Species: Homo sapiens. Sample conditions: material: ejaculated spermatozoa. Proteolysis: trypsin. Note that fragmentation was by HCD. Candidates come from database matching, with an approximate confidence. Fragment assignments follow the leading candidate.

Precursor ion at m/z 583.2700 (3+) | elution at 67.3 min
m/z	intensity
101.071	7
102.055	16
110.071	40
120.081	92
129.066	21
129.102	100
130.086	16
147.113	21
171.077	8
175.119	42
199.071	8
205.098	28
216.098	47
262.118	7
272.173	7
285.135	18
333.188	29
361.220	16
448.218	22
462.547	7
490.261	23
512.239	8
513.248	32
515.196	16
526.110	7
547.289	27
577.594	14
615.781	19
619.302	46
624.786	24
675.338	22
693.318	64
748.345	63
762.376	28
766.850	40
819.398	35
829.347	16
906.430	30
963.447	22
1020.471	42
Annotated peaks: y1 (175.119) | y3 (361.220) | y4 (490.261) | y5 (619.302) | y6 (748.345) | y10 2+ (624.786) | y11 2+ (693.318) | y11 3+ (462.547) | y12 2+ (766.850) | b2 (216.098) | y10-H2O 2+ (615.781) | b2-NH3 (199.071) | parent-NH3 3+ (577.594) | int NF (262.118) | int FH (285.135) | E immonium (102.055) | H immonium (110.071) | F immonium (120.081)
Putative peptide: TNFHENEKEEESVR (99%)
Modified residues: none; Molecular formula: C72H110N22O29; Monoisotopic mass: 1746.7809 Da; Error: +4.2 ppm; Explained intensity: 52%; Protein: Maestro heat-like repeat-containing protein family member 2B (MROH2B, Q7Z745); Protein positions: 416-429; Protein's organism: Homo sapiens; Measured neutral mass: 1746.788 Da; Order taken from the database: T1-N2, E5-K8, S12-V13